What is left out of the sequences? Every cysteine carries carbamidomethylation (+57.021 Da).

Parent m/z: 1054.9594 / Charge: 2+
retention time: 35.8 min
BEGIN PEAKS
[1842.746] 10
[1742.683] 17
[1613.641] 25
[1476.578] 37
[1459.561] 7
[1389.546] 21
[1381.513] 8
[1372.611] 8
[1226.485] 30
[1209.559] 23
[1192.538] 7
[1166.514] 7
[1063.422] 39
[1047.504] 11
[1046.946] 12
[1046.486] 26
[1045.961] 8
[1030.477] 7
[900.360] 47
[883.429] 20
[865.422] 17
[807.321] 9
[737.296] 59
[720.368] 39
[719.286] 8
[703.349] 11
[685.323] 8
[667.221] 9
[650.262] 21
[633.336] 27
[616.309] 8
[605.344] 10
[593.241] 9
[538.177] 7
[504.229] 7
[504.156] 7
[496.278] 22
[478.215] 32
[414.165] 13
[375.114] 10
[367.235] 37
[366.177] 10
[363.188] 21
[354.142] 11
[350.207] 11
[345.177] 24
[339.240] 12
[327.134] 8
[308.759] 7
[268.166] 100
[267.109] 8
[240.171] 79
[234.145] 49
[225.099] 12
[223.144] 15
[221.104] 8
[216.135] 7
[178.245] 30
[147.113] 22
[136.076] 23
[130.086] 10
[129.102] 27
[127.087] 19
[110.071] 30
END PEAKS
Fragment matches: {"b2": 268.17, "a2": 240.17, "y7": 737.30, "y2": 234.15, "y8": 900.36, "y9": 1063.42, "b6": 720.37, "y12": 1476.58, "b3": 367.24, "y4": 478.22, "y10": 1226.49, "immonium H": 110.07, "y1-H2O": 129.10, "b5": 633.34, "b8": 1046.49, "y13": 1613.64, "y3-H2O": 345.18, "b9": 1209.56, "immonium Y": 136.08, "y1": 147.11, "b4": 496.28, "y6": 650.26, "y11": 1389.55, "y3": 363.19, "b7": 883.43, "a1": 127.09, "y14": 1742.68, "b7-H2O": 865.42, "int(SYY)": 414.17, "int(HS)": 225.10, "a3": 339.24, "int(EHS)": 354.14, "b3-NH3": 350.21, "int(SGDD)": 375.11, "int(VEH)": 366.18, "a5": 605.34, "y1-NH3": 130.09, "y5": 593.24, "y13 2+": 807.32, "prec-H2O 2+": 1045.96, "int(EH)": 267.11, "b10": 1372.61, "b5-NH3": 616.31, "y7-H2O": 719.29, "int(YY)": 327.13, "y2-H2O": 216.14, "y12-NH3": 1459.56, "b9-NH3": 1192.54}
Best hit: (+26)-QLVEHSYYYYSGDDESK [0.85] / none of these [0.15]
Precursor error: +1.5 ppm | Cleavages seen: 15 of 16 | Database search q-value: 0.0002 | Source protein: Uncharacterized protein (CUB97_08005, A0A2D3M5J7) | Protein positions: 537-553 | Residues whose order the peaks leave open: Q1-L2

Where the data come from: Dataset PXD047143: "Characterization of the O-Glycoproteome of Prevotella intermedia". Organism of origin: Prevotella intermedia ATCC 25611 = DSM 20706. Sample conditions: strain: ATCC 25611. Digestion protease: trypsin. Note that the instrument was Orbitrap Fusion Lumos.